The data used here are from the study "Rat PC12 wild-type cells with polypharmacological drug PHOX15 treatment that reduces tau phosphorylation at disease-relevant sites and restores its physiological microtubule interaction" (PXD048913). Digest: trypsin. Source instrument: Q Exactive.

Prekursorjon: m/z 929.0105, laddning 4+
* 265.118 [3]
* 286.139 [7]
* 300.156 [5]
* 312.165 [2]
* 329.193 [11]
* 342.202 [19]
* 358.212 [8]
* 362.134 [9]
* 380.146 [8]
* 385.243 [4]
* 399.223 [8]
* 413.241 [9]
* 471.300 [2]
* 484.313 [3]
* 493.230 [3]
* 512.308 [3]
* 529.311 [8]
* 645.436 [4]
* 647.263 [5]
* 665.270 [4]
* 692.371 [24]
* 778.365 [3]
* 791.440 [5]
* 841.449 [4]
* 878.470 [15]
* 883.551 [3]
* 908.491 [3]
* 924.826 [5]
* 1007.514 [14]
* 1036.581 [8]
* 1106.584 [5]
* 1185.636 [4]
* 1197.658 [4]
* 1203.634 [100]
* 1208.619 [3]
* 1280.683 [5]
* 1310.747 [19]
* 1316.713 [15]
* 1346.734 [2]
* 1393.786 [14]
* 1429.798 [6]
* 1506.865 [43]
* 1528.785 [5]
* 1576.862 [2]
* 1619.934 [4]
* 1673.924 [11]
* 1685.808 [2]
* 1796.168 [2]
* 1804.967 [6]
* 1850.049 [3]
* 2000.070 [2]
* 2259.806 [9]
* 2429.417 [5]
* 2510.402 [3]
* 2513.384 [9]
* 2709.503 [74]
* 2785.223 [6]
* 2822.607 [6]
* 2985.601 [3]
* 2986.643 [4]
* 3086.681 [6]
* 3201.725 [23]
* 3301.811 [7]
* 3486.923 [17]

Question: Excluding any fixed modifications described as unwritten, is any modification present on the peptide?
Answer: No, there is none to report.

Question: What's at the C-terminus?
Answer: Arginine, symbol R.

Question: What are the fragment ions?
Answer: {"329.193": "y3", "529.311": "y5", "692.371": "y6", "791.440": "y7", "878.470": "y8", "1007.514": "y9", "1106.584": "y10", "1203.634": "y11", "1316.713": "y12", "1429.798": "y13", "1576.862": "y14", "1673.924": "y15", "2513.384": "y22", "2709.503": "y24", "2822.607": "y25", "2985.601": "y26", "3086.681": "y27", "3201.725": "y28", "342.202": "b3", "413.241": "b4", "512.308": "b5", "2510.402": "b22", "312.165": "y3-NH3", "1185.636": "y11-H2O", "1346.734": "y24-NH3++", "385.243": "a4", "484.313": "a5", "265.118": "internal TY", "286.139": "internal DAV", "300.156": "internal LDA", "358.212": "internal PFL", "362.134": "internal DTY-H2O", "380.146": "internal DTY", "399.223": "internal LDAV", "493.230": "internal DTYI"}

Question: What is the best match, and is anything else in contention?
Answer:
1) LLDAVDTYIPVPTRDLEKPFLLPVESVYSIPGR [firm]

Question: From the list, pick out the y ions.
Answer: y3, y5, y6, y7, y8, y9, y10, y11, y12, y13, y14, y15, y22, y24, y25, y26, y27 and y28.

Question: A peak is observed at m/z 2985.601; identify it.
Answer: Peak m/z 2985.601 -> y26: the last 26 residues (YIPVPTRDLEKPFLLPVESVYSIPGR), charge 1+.